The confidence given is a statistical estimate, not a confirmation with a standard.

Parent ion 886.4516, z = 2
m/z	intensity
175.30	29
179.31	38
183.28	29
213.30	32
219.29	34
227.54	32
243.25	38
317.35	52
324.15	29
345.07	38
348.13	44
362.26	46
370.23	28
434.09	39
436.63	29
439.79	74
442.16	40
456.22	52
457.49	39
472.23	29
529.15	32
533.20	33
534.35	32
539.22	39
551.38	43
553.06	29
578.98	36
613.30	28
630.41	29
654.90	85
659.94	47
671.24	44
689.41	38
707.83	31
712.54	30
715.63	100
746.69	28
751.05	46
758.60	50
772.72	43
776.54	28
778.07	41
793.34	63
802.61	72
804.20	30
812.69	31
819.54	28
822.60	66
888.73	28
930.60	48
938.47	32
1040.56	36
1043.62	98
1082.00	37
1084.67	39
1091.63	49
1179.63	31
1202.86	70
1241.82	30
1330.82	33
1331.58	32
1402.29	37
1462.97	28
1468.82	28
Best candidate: ELAGAESALQSAQAQAAR, fairly confident
Modifications: none
Chemical formula: C72H122N24O28
Calculated monoisotopic mass: 1770.8860 Da
Backbone bonds with an ion: 8 of 17
Assignments: [(715.63, "y7"), (1043.62, "y10"), (802.61, "y8"), (317.35, "y3"), (930.60, "y9"), (442.16, "b5"), (243.25, "b2"), (1330.82, "y13"), (175.30, "y1"), (630.41, "a7")]

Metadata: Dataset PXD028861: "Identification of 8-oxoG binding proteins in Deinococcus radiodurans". The sample material stems from Deinococcus radiodurans R1 = ATCC 13939 = DSM 20539. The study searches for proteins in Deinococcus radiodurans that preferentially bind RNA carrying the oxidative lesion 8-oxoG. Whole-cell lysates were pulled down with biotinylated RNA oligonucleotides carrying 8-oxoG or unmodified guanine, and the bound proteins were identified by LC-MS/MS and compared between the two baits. Sample details: strain: R1 (ATCC 13939); material: whole-cell lysate; genotype: wild type; treatment: 8-oxoG-modified RNA bait; medium: TGY; time: harvested at OD600 0.8; extract: RNA affinity pull-down eluate. The proteins underwent trypsin digestion. Which fragmentation method? HCD. The fragment scans are low resolution (about ±0.5 m/z).